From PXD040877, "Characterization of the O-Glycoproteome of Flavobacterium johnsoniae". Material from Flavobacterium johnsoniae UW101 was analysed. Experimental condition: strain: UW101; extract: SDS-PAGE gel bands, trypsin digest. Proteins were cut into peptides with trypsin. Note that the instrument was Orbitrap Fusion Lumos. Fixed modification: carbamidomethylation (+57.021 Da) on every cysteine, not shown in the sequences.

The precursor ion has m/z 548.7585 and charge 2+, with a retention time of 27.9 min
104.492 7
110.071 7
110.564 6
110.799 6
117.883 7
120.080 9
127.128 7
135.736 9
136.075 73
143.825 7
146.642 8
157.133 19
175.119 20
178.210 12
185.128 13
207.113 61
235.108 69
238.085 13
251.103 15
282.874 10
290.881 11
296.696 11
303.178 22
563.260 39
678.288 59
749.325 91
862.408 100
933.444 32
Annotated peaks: y7+ (862.408), y6+ (749.325), imm Y (136.075), b2+ (235.108), a2+ (207.113), y5+ (678.288), y4+ (563.260), y8+ (933.444), y2+ (303.178), y1+ (175.119), internal-AL-CO (157.133), internal-AL (185.128)
Peptide matches: {"YALADMEQR": "99%"}
Modifications: none | Theoretical neutral mass: 1095.5019 Da | Error: +0.5 ppm | Bond coverage: 7 of 8 | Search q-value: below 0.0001 | Protein's organism: Flavobacterium johnsoniae | Measured neutral mass: 1095.502 Da | Stretches of unproven order: M6-E7